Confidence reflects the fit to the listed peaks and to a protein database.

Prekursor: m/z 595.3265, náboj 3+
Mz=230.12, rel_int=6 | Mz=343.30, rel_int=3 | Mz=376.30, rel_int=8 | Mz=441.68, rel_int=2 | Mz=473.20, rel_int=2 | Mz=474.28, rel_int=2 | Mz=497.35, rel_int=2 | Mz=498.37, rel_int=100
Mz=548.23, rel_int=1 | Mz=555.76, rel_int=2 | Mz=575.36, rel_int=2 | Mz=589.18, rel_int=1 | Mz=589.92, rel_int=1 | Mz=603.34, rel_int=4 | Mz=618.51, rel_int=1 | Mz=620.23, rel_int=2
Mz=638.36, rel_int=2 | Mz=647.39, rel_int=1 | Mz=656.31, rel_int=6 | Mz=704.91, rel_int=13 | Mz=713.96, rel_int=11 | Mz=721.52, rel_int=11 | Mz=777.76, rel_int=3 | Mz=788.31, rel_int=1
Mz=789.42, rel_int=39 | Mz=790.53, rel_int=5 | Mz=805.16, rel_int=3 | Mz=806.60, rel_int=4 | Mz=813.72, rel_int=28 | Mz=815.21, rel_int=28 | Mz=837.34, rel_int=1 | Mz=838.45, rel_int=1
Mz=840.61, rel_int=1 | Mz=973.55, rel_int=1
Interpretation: no confident match

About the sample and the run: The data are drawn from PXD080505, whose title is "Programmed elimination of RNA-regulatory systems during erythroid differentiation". Species in the dataset: Homo sapiens and Mus musculus. Sorted reticulocytes lysed in urea, reduced/alkylated, chloroform-methanol precipitated, Trypsin/LysC digested, TMT labeled, pooled, basic pH reversed-phase fractionated (12 fractions), nanoLC on Accucore C18, Orbitrap Lumos/Ascend with FAIMS in SPS-MS3 mode. Recorded for this sample: material: sorted blood reticulocytes; method: TMT multiplexed, SPS-MS3 with FAIMS; fraction: BPRP fraction 03. Protease for the digest: trypsin. Fragmentation type: CID. Expect fragment mass errors of up to 0.5 m/z.